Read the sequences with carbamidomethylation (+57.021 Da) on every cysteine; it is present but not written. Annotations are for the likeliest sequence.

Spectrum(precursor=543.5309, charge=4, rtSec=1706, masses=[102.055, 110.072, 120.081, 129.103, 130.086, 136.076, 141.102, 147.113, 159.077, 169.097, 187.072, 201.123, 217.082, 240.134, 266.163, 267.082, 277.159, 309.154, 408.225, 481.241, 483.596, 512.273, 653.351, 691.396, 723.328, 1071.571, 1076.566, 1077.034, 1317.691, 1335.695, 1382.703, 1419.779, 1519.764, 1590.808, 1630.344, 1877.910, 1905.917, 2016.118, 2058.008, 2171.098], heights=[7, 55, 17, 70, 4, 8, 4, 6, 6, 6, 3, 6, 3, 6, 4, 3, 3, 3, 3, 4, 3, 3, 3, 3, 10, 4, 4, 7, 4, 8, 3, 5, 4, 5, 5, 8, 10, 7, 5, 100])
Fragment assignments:
2171.098 → prec
129.103 → y1-H2O
110.072 → imm H
120.081 → imm F
723.328 → y6
1905.917 → y16
1335.695 → b11
1877.910 → b16
102.055 → imm E
147.113 → y1
1590.808 → y13
130.086 → y1-NH3
1519.764 → y12
266.163 → b2
1317.691 → b11-H2O
408.225 → y3
483.596 → b12 3+
1382.703 → y11
277.159 → y2-NH3
512.273 → internal AHRF
First choice: HKSEVAHRFKDLGEENFK 99%
Modifications: none
Chemical formula: C96H147N29O29
Calculated monoisotopic mass: 2170.0919 Da
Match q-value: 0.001
Source protein: Albumin (ALB, P02768)
Neutral mass: 2170.094 Da
Stretches of unproven order: H1-K2, S3-V5, R8-D11, G13-E15

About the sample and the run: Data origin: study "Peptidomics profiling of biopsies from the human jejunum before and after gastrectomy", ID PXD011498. Taxonomy: Homo sapiens. Conditions of this sample: material: jejunum biopsy tissue; extract: peptides, guanidine HCl homogenate, acetonitrile precipitation, HLB solid phase extraction, reduced and alkylated. No digest: the peptides were measured without adding a protease. Acquired on Q Exactive.